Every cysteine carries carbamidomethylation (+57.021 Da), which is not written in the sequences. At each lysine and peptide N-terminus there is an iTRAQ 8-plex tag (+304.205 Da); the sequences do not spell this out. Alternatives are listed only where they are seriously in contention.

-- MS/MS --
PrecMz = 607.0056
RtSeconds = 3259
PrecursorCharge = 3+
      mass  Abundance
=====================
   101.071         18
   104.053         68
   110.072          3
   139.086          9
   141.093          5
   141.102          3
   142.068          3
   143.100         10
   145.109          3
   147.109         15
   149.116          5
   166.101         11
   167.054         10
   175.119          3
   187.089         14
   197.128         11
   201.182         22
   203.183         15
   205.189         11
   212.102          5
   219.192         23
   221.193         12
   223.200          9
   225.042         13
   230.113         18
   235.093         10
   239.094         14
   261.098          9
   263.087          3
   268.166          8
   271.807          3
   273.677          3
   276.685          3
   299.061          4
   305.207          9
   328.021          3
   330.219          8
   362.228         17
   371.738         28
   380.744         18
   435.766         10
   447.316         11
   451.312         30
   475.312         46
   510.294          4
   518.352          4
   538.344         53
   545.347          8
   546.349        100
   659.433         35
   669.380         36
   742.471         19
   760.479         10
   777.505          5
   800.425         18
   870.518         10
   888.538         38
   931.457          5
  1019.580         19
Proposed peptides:
1. GLALTQMMMSK (confidence 0.99)
Modifications: only the fixed ones | Theoretical neutral mass: 1818.0027 Da | Precursor error: -4.2 ppm | Protein: NADH-ubiquinone oxidoreductase chain 5 (ND5, E2G8I3) | Position in protein: 571-581 | Organism: Ctenopharyngodon idella | Order taken from the database: none
Peak annotations: [(451.312, "y1"), (538.344, "y2"), (669.380, "y3"), (800.425, "y4"), (931.457, "y5"), (362.228, "b1"), (475.312, "b2"), (546.349, "b3"), (659.433, "b4"), (760.479, "b5"), (888.538, "b6"), (1019.580, "b7"), (742.471, "b5-H2O"), (870.518, "b6-H2O"), (447.316, "a2"), (518.352, "a3"), (212.102, "internal TQ-H2O"), (230.113, "internal TQ"), (263.087, "internal MM"), (101.071, "immonium Q"), (104.053, "immonium M"), (305.207, "cleaved tag")]

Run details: Proteins were cut into peptides with trypsin. For these measurements the instrument was Q Exactive.